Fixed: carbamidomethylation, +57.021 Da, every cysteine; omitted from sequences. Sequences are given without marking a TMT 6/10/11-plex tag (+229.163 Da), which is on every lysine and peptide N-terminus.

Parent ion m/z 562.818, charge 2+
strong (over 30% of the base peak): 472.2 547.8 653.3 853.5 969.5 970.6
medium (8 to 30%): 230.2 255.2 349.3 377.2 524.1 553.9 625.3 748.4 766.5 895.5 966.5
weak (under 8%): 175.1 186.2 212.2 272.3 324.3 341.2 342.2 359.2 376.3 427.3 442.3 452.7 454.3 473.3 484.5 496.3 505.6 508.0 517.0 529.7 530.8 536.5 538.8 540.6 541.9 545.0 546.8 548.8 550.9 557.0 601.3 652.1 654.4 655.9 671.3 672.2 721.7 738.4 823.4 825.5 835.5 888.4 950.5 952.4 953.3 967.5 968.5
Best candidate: FFEISPR
Confidence in the match: secure
Also possible: -
Modifications: only the fixed ones | Formula: C51[13C]4H82N11[15N]O13 | Explained intensity: 65% | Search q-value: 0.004 | Source protein: Narbonolide/10-deoxymethynolide synthase PikA1 (PAPYR_8948, A0ABQ8U9J5) | Protein positions: 7993-7999 | Protein's organism: Paratrimastix pyriformis | Residues whose order the peaks leave open: none
Ions assigned: 175.1 [y1] | 255.2 [y2-NH3] | 272.3 [y2] | 341.2 [y3-H2O] | 342.2 [y3-NH3] | 349.3 [a1] | 359.2 [y3] | 377.2 [b1] | 454.3 [y4-H2O] | 472.2 [y4] | 473.3 [y4+i] | 496.3 [a2] | 524.1 [b2] | 553.9 [precursor-H2O²⁺] | 601.3 [y5] | 625.3 [a3] | 653.3 [b3] | 654.4 [b3+i] | 748.4 [y6] | 766.5 [b4] | 825.5 [a5] | 835.5 [b5-H2O] | 853.5 [b5] | 950.5 [b6]

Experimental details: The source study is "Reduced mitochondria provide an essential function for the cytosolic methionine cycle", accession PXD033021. The sample is from Paratrimastix pyriformis. Sample details: material: cells; tmt channels: differential centrifugation subcellular fractions (LOPIT). Digestion protease: trypsin. Fragment spectra were generated by CID and measured on Orbitrap Fusion. Low-resolution MS/MS; allow 0.5 m/z on fragment masses.